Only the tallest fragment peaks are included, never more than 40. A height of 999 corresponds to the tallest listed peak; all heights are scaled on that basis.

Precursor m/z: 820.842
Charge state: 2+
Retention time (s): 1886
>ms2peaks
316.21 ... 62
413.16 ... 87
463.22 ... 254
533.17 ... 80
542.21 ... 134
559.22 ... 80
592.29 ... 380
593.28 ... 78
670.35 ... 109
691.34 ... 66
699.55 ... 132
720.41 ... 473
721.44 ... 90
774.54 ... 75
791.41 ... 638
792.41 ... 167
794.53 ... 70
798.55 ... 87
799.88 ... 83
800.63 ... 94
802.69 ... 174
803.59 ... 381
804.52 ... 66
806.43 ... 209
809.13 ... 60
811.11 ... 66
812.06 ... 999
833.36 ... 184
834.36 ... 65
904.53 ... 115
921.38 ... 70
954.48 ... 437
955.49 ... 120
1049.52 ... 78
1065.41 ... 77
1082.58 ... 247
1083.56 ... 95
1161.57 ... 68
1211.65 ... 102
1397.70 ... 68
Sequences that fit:
1. QDWEQYAQEC(+57.02)QR - 99%
Modified residues: carbamidomethylation on C10
Formula: C68H97N21O25S
Matched intensity: 76%
Bonds covered: 8 of 11
Taxon: Trypanosoma brucei
Precursor neutral mass: 1639.669 Da
Peak annotations:
  413.16 b3-NH3
  463.22 y3
  542.21 b4-NH3
  559.22 b4
  592.29 y4
  593.28 y4 13C
  670.35 b5-NH3
  699.55 y10++
  720.41 y5
  721.44 y5 13C
  791.41 y6
  792.41 y6 13C
  812.06 precursor-H2O++
  833.36 b6-NH3
  834.36 b6-NH3 13C
  921.38 b7
  954.48 y7
  955.49 y7 13C
  1049.52 b8
  1065.41 y8-NH3
  1082.58 y8
  1083.56 y8 13C
  1161.57 b9-NH3
  1211.65 y9
  1397.70 y10

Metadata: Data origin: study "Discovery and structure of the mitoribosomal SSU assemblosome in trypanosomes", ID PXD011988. In terms of species, the sample is from Trypanosoma brucei brucei TREU927. The sample: strain: TREU927; material: affinity-purified mitoribosomal small subunit assembly intermediate. Proteins were digested with trypsin. The instrument was LTQ Orbitrap Elite. The fragment scans are low resolution (about ±0.5 m/z).